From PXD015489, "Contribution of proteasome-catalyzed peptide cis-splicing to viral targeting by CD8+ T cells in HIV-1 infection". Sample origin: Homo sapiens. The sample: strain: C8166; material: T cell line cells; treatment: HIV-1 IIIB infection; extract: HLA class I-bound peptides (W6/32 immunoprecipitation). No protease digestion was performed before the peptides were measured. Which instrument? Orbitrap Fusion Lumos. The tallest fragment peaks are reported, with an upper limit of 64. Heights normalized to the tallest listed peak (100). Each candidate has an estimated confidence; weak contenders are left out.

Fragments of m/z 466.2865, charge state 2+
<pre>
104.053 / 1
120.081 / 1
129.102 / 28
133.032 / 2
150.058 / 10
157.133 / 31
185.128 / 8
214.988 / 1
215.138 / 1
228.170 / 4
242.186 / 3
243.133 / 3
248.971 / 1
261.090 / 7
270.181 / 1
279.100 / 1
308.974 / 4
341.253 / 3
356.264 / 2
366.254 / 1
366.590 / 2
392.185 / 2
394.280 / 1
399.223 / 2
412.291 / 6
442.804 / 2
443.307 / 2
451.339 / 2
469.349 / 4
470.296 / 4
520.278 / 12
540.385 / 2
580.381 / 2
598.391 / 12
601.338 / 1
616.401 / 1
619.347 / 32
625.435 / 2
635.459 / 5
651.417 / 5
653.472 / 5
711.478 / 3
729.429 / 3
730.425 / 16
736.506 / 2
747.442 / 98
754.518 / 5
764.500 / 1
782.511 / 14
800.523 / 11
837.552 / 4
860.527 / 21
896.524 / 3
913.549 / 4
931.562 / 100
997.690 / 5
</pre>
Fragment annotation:
mz,ion
150.06,y1 +M
279.10,y2 +E
392.19,y3 +L
520.28,y4 +K
619.35,y5 +V
747.44,y6 +K
860.53,y7 +L
185.13,b2 +AL
412.29,b4 +KV
540.39,b5 +K
653.47,b6 +L
782.51,b7 +E
261.09,y2-H2O
601.34,y5-H2O
729.43,y6-H2O
394.28,b4-H2O
635.46,b6-H2O
764.50,b7-H2O
157.13,a2
754.52,a7
931.56,precursor
215.14,int. LE-CO
228.17,int. KV
242.19,int. LK
243.13,int. LE
341.25,int. LKV
356.26,int. KVK
469.35,int. LKVK
470.30,int. VKLE
104.05,imm M
Potential peptides: {"ALKVKLEM": 0.99}
Mods: none
Precursor mass error: +1.3 ppm
Intensity explained: 77%
Backbone bonds with an ion: 7 of 7
Taxon: Homo sapiens
Observed mass: 930.558 Da